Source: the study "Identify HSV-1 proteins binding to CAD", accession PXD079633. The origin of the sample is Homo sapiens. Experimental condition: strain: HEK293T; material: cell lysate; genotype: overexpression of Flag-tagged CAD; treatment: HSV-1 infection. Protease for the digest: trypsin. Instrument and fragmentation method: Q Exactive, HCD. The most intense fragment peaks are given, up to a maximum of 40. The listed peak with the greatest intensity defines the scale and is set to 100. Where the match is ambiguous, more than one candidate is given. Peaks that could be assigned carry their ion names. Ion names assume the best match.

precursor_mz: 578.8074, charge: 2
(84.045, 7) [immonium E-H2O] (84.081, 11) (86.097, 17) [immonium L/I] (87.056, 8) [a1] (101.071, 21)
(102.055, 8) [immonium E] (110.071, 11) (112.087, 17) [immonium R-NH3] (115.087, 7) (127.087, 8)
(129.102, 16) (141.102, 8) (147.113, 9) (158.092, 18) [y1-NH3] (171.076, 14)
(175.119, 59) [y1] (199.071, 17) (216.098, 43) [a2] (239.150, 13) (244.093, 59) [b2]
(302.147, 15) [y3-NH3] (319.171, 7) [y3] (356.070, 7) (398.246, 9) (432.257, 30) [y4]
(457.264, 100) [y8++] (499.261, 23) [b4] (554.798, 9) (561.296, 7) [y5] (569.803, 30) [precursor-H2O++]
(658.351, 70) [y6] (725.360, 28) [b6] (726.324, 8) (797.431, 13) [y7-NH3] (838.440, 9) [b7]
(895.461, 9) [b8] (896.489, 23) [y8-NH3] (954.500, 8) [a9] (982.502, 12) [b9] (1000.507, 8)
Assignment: [Carbamidomethyl]-GEVRPELGSR
Assignment confidence: more likely than not
Could also be: GE[Carbamidomethyl]VRPELGSR [less likely]
The fragments leave the site open.